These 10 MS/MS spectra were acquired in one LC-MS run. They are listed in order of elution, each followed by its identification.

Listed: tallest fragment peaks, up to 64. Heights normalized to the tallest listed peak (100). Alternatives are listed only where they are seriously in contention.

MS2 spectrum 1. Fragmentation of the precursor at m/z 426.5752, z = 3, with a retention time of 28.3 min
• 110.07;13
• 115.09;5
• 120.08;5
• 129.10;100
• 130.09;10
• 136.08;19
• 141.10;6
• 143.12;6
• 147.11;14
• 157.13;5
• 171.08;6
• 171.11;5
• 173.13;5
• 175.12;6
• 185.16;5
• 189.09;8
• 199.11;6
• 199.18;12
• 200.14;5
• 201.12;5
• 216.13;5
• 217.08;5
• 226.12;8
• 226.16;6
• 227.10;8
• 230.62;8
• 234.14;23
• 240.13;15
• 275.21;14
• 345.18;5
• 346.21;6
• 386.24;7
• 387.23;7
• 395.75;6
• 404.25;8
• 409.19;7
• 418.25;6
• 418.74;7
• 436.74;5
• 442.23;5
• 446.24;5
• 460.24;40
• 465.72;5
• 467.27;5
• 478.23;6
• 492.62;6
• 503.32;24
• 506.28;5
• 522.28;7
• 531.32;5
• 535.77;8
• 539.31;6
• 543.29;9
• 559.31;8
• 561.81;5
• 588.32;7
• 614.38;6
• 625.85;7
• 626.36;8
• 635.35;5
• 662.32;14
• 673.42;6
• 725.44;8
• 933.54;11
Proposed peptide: SEKPYGIVEKK, 99%
What each peak is: y1 (147.11), y2 (275.21), y3 (404.25), y4 (503.32), y6 (673.42), y8 (933.54), y8 2+ (467.27), y9 2+ (531.32), b2 (217.08), b3 (345.18), b4 (442.23), b6 (662.32), y1-H2O (129.10), y1-NH3 (130.09), y3-H2O (386.24), a2 (189.09), internal KPYG (446.24), imm Y (136.08)

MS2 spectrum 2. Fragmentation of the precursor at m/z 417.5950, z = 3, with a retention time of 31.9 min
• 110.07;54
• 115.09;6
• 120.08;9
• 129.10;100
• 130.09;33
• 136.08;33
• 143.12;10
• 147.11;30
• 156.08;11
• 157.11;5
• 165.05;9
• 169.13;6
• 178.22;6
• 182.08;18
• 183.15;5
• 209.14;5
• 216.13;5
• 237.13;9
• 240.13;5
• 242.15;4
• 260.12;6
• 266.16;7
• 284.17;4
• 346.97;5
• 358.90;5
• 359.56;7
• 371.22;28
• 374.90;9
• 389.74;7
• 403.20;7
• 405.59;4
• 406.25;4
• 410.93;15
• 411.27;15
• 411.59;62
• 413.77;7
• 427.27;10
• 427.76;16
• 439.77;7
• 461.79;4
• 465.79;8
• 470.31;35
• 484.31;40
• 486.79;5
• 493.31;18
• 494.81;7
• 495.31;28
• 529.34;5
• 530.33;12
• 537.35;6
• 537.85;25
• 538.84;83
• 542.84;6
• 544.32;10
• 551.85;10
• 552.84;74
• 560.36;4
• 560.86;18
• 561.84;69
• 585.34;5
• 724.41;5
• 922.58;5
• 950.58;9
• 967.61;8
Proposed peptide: RVLSERLLHK, 99%
What each peak is: y1 (147.11), y2 (284.17), b5 (585.34), b6 2+ (371.22), b7 2+ (427.76), b8 (967.61), b8 2+ (484.31), b9 2+ (552.84), y1-H2O (129.10), y1-NH3 (130.09), y2-H2O (266.16), y4-NH3 (493.31), y9-H2O 2+ (538.84), b2-NH3 2+ (120.08), b6-NH3 (724.41), b8-NH3 (950.58), b9-NH3 2+ (544.32), precursor-H2O 3+ (411.59), imm H (110.07)

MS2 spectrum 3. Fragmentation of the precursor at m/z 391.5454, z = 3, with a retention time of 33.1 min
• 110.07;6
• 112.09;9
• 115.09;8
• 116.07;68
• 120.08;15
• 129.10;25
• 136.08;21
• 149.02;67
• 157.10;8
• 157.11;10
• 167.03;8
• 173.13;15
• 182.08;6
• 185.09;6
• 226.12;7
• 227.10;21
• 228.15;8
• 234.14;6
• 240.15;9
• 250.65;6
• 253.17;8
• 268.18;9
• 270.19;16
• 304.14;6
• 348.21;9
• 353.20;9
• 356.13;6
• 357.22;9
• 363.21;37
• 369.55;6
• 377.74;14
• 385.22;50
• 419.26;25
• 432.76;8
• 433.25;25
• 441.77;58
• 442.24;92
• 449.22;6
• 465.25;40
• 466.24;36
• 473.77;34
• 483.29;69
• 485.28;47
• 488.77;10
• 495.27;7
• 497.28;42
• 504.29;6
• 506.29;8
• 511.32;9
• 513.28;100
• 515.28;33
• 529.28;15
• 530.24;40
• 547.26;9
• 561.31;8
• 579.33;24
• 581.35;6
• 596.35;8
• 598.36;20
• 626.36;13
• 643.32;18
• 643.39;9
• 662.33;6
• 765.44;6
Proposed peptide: RLDGAIRM[+15.9949]QP, 99%
What each peak is: y1 (116.07), y4 (547.26), b2 (270.19), b3 (385.22), b4 (442.24), b5 (513.28), b6 (626.36), b8 2+ (465.25), b9 2+ (529.28), y2-H2O (226.12), y2-NH3 (227.10), y4-NH3 (530.24), y5-CH4SO (596.35), y5-NH3 (643.32), b2-NH3 (253.17), b5-H2O (495.27), b7-NH3 (765.44), a3 (357.22), a5 (485.28), imm R-NH3 (112.09)

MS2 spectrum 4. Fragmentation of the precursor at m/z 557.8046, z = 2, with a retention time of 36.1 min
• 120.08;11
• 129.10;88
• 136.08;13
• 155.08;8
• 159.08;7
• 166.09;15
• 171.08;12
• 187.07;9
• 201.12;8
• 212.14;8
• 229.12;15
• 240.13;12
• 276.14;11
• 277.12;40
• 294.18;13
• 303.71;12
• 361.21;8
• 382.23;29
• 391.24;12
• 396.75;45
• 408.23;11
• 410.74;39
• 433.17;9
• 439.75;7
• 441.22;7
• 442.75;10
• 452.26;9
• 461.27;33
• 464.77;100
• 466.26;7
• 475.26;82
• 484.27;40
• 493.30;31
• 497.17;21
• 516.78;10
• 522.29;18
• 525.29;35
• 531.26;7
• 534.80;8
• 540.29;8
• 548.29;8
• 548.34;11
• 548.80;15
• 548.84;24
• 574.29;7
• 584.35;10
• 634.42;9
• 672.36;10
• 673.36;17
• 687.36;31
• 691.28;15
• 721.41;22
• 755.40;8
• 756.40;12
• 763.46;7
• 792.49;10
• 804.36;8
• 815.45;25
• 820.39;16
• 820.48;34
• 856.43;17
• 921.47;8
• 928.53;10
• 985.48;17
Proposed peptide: ADLKRHVEF, 99%
What each peak is: y1 (166.09), y4 (531.26), y5 (687.36), y6 (815.45), y6 2+ (408.23), y7 (928.53), y7 2+ (464.77), y8 2+ (522.29), b2 (187.07), b5 (584.35), b6 (721.41), b6 2+ (361.21), b7 (820.48), b7 2+ (410.74), b8 2+ (475.26), y2-H2O (277.12), b8-H2O 2+ (466.26), a2 (159.08), a7 (792.49), precursor-H2O 2+ (548.80), internal DL-CO (201.12), internal DL (229.12), imm F (120.08)

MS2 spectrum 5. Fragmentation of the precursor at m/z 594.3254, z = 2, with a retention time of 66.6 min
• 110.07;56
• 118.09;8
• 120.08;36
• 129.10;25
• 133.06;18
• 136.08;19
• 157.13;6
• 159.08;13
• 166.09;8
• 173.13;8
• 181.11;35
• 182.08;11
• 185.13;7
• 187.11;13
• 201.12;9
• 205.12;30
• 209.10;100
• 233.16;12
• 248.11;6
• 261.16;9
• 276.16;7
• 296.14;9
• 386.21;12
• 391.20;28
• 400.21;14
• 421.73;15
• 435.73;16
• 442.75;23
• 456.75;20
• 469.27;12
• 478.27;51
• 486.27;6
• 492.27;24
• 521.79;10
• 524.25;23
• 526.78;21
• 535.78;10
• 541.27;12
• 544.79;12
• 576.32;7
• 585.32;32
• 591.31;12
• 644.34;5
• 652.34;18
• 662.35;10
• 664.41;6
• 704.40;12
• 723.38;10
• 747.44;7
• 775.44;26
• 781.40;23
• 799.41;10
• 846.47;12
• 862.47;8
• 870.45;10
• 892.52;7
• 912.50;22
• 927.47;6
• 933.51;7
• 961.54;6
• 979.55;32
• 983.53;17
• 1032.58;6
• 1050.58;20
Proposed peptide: HASLDKFLASV, 99%
What each peak is: y1 (118.09), y2 (205.12), y3 (276.16), y6 (664.41), y8 (892.52), y9 (979.55), y10 (1050.58), b2 (209.10), b3 (296.14), b5 (524.25), b6 (652.34), b7 (799.41), b7 2+ (400.21), b8 (912.50), b8 2+ (456.75), b9 (983.53), b9 2+ (492.27), b10 2+ (535.78), y2-H2O (187.11), y9-H2O (961.54), y10-H2O (1032.58), b7-H2O (781.40), b10-H2O 2+ (526.78), a2 (181.11), precursor-H2O 2+ (585.32), internal LA-CO (157.13), internal AS (159.08), internal SL-CO (173.13), internal LA (185.13), internal SL (201.12), internal FL-CO (233.16), internal FL (261.16), imm H (110.07), imm F (120.08)

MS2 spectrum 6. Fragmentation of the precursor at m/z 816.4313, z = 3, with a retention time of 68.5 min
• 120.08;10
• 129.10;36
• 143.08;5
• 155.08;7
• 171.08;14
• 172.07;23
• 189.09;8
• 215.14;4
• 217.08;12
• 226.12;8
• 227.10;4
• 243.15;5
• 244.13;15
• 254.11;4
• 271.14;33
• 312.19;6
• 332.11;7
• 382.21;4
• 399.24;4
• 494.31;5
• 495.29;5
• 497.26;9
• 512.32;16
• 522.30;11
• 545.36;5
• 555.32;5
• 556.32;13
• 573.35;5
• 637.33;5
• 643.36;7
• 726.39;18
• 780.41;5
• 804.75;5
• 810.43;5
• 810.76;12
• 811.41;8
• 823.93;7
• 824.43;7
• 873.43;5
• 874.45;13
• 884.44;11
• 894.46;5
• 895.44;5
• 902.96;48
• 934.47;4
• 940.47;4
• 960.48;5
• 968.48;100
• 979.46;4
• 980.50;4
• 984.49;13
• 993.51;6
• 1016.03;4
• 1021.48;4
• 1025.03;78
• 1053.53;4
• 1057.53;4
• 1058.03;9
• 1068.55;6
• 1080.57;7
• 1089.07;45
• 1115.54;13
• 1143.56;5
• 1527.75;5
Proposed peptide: NGVKIMGTSPLQIDRAEDRSIF, 99%
What each peak is: y4 (522.30), y5 (637.33), y8 (993.51), y8 2+ (497.26), y13 2+ (780.41), y14 2+ (823.93), y15 2+ (874.45), y16 2+ (902.96), y17 2+ (968.48), y18 2+ (1025.03), y19 2+ (1089.07), y19 3+ (726.39), b2 (172.07), b3 (271.14), b4 (399.24), b5 (512.32), b6 (643.36), y16-NH3 2+ (894.46), y18-H2O 2+ (1016.03), b3-NH3 (254.11), b4-NH3 (382.21), b5-H2O (494.31), b5-NH3 (495.29), a3 (243.15), precursor-H2O 3+ (810.43), precursor-NH3 3+ (810.76), internal TS-H2O (171.08), internal TS (189.09), imm F (120.08), y14 2+ isotope (824.43)

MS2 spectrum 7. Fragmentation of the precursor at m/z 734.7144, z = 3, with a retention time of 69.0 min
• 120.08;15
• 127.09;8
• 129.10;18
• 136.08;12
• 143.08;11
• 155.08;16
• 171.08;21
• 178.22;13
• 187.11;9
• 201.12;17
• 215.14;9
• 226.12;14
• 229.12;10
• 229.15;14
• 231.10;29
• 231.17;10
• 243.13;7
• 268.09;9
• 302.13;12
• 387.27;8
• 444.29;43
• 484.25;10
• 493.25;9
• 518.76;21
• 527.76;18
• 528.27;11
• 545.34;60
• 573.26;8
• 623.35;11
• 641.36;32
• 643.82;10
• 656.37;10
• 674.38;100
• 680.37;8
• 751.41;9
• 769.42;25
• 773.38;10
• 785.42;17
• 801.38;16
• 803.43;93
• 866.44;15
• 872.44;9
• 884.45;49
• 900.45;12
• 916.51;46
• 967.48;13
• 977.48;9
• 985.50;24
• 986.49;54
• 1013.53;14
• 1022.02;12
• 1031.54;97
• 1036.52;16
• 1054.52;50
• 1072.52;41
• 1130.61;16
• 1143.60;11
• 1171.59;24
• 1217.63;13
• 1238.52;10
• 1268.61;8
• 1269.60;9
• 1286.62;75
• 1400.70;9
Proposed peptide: EERILGADTSVDLEETGRVL, 99%
What each peak is: y2 (231.17), y3 (387.27), y4 (444.29), y5 (545.34), y6 (674.38), y7 (803.43), y8 (916.51), y9 (1031.54), y10 (1130.61), y11 (1217.63), b5 (641.36), b7 (769.42), b8 (884.45), b9 (985.50), b9 2+ (493.25), b10 (1072.52), b11 (1171.59), b12 (1286.62), b12 2+ (643.82), b18 2+ (986.49), y6-H2O (656.37), y7-H2O (785.42), y9-H2O (1013.53), b5-H2O (623.35), b6-H2O (680.37), b7-H2O (751.41), b8-H2O (866.44), b9-H2O (967.48), b9-H2O 2+ (484.25), b10-H2O (1054.52), b10-H2O 2+ (527.76), b12-H2O (1268.61), b12-NH3 (1269.60), b18-H2O 2+ (977.48), a2 (231.10), a11 (1143.60), internal SV (187.11), internal DL-CO (201.12), internal LE-CO (215.14), internal DL (229.12), internal LE (243.13), internal SVD (302.13)

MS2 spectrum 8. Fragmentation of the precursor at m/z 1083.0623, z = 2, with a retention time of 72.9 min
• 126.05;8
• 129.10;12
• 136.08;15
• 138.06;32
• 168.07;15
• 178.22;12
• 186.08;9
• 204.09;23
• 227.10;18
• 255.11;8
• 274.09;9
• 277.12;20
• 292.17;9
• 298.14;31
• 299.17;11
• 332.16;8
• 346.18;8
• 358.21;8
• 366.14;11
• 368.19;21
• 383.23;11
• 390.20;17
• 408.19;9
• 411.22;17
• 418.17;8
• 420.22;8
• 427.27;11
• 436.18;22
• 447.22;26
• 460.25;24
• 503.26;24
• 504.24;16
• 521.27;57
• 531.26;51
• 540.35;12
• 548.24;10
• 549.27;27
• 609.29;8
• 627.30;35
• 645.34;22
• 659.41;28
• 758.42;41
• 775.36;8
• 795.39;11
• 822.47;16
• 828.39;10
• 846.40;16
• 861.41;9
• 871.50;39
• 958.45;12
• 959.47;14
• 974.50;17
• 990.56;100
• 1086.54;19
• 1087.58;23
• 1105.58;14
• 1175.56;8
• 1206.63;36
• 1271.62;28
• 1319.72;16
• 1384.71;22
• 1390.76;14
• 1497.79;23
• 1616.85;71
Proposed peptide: TGLGGYPEAITDPAYKGQILT, 90%
What each peak is: y6 (659.41), y7 (822.47), y9 (990.56), y10 (1105.58), y11 (1206.63), y12 (1319.72), y13 (1390.76), y15 (1616.85), b6 (549.27), b8 (775.36), b9 (846.40), b10 (959.47), b12 (1175.56), y10-H2O (1087.58), b5-H2O (368.19), b6-H2O (531.26), b9-H2O (828.39), a6 (521.27), internal PEA (298.14), internal GQI (299.17), internal PAY (332.16), internal PEAI (411.22), internal AYKG (420.22), internal KGQI (427.27), internal PAYK (460.25), internal PEAITD (627.30), internal PAYKGQ (645.34), imm Y (136.08)

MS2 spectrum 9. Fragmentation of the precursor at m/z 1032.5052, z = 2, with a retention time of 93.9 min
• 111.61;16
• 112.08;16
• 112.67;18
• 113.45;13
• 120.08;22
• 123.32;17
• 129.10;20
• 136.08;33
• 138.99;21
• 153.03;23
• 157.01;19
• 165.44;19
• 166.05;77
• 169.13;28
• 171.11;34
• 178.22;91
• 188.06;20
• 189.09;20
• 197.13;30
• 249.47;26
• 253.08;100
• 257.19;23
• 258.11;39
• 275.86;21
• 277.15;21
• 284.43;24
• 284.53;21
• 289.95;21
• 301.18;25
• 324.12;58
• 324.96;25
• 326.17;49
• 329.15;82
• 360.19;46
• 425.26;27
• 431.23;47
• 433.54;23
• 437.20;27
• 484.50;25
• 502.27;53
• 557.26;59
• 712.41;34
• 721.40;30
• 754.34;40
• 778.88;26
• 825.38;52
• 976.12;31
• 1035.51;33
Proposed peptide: ADAAVEPIDFPIAPVYAASM[+15.9949], 90%
What each peak is: y1 (166.05), y2 (253.08), y3 (324.12), y7 (754.34), y8 (825.38), y10 (1035.51), b3 (258.11), b4 (329.15), b6 (557.26), y2-CH4SO (189.09), internal VEP (326.17), internal PVY (360.19), internal APVY (431.23), internal PVYAA (502.27), imm F (120.08), imm Y (136.08)

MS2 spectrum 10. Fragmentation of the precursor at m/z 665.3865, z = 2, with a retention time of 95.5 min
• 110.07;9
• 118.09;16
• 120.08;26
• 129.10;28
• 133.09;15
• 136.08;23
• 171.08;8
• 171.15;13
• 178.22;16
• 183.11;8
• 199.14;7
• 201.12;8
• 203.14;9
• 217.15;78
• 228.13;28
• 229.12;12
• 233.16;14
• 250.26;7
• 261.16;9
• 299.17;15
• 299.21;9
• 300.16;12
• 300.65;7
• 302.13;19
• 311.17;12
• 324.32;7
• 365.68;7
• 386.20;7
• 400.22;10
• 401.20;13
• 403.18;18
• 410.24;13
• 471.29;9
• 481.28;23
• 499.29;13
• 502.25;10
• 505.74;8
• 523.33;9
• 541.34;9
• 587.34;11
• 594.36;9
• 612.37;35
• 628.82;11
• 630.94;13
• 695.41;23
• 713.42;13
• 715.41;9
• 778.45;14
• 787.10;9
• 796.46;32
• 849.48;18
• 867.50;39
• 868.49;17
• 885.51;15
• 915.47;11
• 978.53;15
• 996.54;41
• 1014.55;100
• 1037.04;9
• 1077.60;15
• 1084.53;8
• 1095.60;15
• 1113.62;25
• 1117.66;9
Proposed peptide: AGVASLLTTAEVVV, 99%
What each peak is: y1 (118.09), y2 (217.15), b3 (228.13), b4 (299.17), b5 (386.20), b6 (499.29), b7 (612.37), b8 (713.42), b10 (885.51), b11 (1014.55), b12 (1113.62), y2-H2O (199.14), b6-H2O (481.28), b7-H2O (594.36), b8-H2O (695.41), b9-H2O (796.46), b10-H2O (867.50), b11-H2O (996.54), b12-H2O (1095.60), a6 (471.29), internal SL-H2O (183.11), internal SL (201.12), internal EV (229.12), internal AEV (300.16), internal TAE (302.13), internal TAEV (401.20), internal TTAE (403.18)

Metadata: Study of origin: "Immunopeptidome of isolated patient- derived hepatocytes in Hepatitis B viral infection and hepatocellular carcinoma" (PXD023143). The sample was sourced from Homo sapiens. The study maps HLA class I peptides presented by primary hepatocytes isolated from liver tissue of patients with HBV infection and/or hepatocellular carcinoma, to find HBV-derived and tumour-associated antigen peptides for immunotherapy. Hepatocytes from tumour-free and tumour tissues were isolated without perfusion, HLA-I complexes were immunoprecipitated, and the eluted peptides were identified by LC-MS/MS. The sample: extract: HLA-I bound peptides (immunoprecipitation). The samples were not digested with a protease. Peptides were fragmented with HCD and the spectra were recorded on Orbitrap Fusion Lumos.